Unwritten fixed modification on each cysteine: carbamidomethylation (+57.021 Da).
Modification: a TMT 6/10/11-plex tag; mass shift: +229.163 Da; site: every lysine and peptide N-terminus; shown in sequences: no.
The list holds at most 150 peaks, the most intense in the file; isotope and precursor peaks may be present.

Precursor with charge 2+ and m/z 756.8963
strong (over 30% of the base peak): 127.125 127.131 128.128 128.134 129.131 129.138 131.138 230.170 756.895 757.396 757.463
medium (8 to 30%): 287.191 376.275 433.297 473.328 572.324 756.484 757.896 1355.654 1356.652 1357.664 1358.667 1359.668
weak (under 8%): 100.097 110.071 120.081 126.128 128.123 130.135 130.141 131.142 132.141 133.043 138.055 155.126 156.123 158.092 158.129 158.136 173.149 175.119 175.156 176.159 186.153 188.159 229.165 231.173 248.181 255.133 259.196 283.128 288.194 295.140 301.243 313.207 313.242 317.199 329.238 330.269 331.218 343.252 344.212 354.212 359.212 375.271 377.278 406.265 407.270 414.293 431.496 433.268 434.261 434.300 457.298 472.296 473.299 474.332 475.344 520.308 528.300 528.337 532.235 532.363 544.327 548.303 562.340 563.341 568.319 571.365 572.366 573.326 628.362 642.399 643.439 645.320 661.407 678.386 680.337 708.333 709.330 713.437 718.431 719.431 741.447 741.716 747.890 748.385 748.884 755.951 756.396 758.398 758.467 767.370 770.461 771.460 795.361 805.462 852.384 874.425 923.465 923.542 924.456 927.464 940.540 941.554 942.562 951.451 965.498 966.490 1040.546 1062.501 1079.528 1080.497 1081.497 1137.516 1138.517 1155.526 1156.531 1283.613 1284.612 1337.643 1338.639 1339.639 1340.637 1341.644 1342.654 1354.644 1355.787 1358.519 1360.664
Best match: GFNCSGVEGK (prob. 0.99)
Error: -1.8 ppm
Matched intensity: 75%
Backbone bonds with an ion: 9 of 9
What each peak is:
| m/z | ion |
|---|---|
| 120.081 | imm F |
| 126.128 | reporter |
| 127.125 | reporter |
| 127.131 | reporter |
| 128.123 | reporter |
| 128.128 | reporter |
| 128.134 | reporter |
| 129.131 | reporter |
| 129.138 | reporter |
| 130.135 | reporter |
| 130.141 | reporter |
| 131.138 | reporter |
| 131.142 | reporter |
| 132.141 | reporter M+1 |
| 133.043 | imm C(cam) |
| 230.170 | cleaved tag |
| 231.173 | cleaved tag M+1 |
| 259.196 | a_1 |
| 287.191 | b_1 |
| 288.194 | b_1 M+1 |
| 376.275 | y_1 |
| 377.278 | y_1 M+1 |
| 406.265 | a_2 |
| 407.270 | a_2 M+1 |
| 433.297 | y_2 |
| 434.261 | b_2 |
| 434.300 | y_2 M+1 |
| 520.308 | a_3 |
| 544.327 | y_3-18 |
| 548.303 | b_3 |
| 562.340 | y_3 |
| 563.341 | y_3 M+1 |
| 661.407 | y_4 |
| 680.337 | a_4 |
| 708.333 | b_4 |
| 709.330 | b_4 M+1 |
| 718.431 | y_5 |
| 719.431 | y_5 M+1 |
| 747.890 | parent-18^2+ |
| 748.385 | parent-17^2+ |
| 748.884 | parent-17^2+ M+1 |
| 756.895 | parent^2+ |
| 757.396 | parent^2+ M+1 |
| 757.896 | parent^2+ M+2 |
| 758.398 | parent^2+ M+3 |
| 767.370 | a_5 |
| 795.361 | b_5 |
| 805.462 | y_6 |
| 852.384 | b_6 |
| 923.465 | a_7 |
| 951.451 | b_7 |
| 965.498 | y_7 |
| 1079.528 | y_8 |
| 1080.497 | b_8 |
| 1081.497 | b_8 M+1 |
| 1137.516 | b_9 |
| 1138.517 | b_9 M+1 |

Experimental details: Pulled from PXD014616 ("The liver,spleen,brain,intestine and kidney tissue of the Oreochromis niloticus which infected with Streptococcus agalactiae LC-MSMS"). The biological material was derived from Oreochromis niloticus niloticus. Sample details: fraction: 10. Proteins were cut into peptides with trypsin. These are HCD spectra acquired on Q Exactive.